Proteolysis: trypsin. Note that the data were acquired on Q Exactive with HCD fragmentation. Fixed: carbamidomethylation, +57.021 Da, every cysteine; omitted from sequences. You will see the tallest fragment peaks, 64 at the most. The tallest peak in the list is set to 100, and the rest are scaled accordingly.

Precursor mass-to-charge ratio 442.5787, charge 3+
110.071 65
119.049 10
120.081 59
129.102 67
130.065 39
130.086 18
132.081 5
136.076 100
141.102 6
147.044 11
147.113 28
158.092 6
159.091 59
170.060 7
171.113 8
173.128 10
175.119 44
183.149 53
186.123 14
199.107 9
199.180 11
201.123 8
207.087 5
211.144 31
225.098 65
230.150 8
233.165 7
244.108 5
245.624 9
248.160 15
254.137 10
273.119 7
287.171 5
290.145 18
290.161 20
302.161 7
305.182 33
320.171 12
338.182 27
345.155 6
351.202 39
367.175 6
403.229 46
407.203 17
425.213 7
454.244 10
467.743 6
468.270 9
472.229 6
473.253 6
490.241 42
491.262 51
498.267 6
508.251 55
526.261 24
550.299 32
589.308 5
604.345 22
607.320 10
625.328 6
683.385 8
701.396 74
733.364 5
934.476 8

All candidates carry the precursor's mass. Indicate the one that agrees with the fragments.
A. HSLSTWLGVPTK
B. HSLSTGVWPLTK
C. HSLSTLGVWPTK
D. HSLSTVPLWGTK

D

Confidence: 0.99
Fragment assignments:
| m/z | ion |
|---|---|
| 110.071 | imm(H) |
| 129.102 | y1-18 |
| 130.086 | y1-17 |
| 147.113 | y1 |
| 159.091 | imm(W) |
| 173.128 | int. SL-28 |
| 183.149 | int. PL-28 |
| 201.123 | int. SL |
| 207.087 | b2-18 |
| 211.144 | int. PL |
| 225.098 | b2 |
| 230.150 | y2-18 |
| 244.108 | int. WG |
| 248.160 | y2 |
| 287.171 | y3-18 |
| 305.182 | y3 |
| 320.171 | b3-18 |
| 338.182 | b3 |
| 345.155 | int. WGT |
| 351.202 | y6^2 |
| 407.203 | b4-18 |
| 425.213 | b4 |
| 454.244 | int. PLWG |
| 473.253 | y4-18 |
| 491.262 | y4 |
| 498.267 | a5 |
| 508.251 | b5-18 |
| 526.261 | b5 |
| 604.345 | y5 |
| 607.320 | b6-18 |
| 625.328 | b6 |
| 683.385 | y6-18 |
| 701.396 | y6 |